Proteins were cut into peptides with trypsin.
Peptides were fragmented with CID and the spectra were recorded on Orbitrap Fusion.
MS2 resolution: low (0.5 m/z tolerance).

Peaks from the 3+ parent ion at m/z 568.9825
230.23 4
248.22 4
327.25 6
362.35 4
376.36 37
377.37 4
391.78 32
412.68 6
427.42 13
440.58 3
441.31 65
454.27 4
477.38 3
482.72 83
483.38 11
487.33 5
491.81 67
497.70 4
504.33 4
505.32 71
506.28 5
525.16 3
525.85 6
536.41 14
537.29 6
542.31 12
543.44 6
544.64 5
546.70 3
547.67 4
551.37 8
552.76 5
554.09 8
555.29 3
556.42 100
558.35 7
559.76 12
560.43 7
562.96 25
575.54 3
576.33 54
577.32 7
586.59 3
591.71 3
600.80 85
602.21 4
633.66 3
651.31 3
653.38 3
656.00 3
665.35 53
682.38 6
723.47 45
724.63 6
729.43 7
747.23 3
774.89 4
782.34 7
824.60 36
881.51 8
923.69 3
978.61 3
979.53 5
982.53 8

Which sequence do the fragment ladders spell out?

Precursor m/z 568.9825, charge 3+, neutral mass 1703.926 Da.

y series, reading in from the C-terminus, initial value water plus a proton (19.018):
y1 376.36: +357.34 = K(+229.16)
y2 505.32: +128.96 = E
y3 576.33: +71.01 = A
y4 723.47: +147.14 = F
y5 824.60: +101.13 = T
y6 923.69: +99.09 = V
Last y ion to whole peptide (MH+): 781.24 = unidentified residues

b-ion ladder, read starting at the N-terminus, from a single proton (1.007):
b2 454.27: +453.26 = tentatively H + S, after taking off the terminal +229.16, order unknown
b4 653.38: +199.11 = tentatively A + Q, order unknown
b5 782.34: +128.96 = E
b6 881.51: +99.17 = V
b7 982.53: +101.02 = T

Sequence with mass gaps: {453.26}{199.11}EVTFAEK(tmt).

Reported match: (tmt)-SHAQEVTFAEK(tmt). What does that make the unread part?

453.26 Da is (tmt)-SH, whose residues add up to 453.254.
199.11 Da is AQ, whose residues add up to 199.096.
Its calculated mass is 1703.925 Da, and the precursor gives 1703.926.

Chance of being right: 0.99
Explained peaks:
m/z 376.36: y1
m/z 505.32: y2
m/z 576.33: y3
m/z 723.47: y4
m/z 824.60: y5
m/z 923.69: y6
m/z 454.27: b2
m/z 653.38: b4
m/z 327.25: b4++
m/z 782.34: b5
m/z 391.78: b5++
m/z 881.51: b6
m/z 441.31: b6++
m/z 982.53: b7
m/z 491.81: b7++
m/z 600.80: b9++
m/z 665.35: b10++
m/z 487.33: y2-H2O
m/z 558.35: y3-H2O
m/z 556.42: b8-H2O++
m/z 562.96: p-H2O+++
m/z 377.37: y1 isotope
m/z 506.28: y2 isotope
m/z 577.32: y3 isotope
m/z 724.63: y4 isotope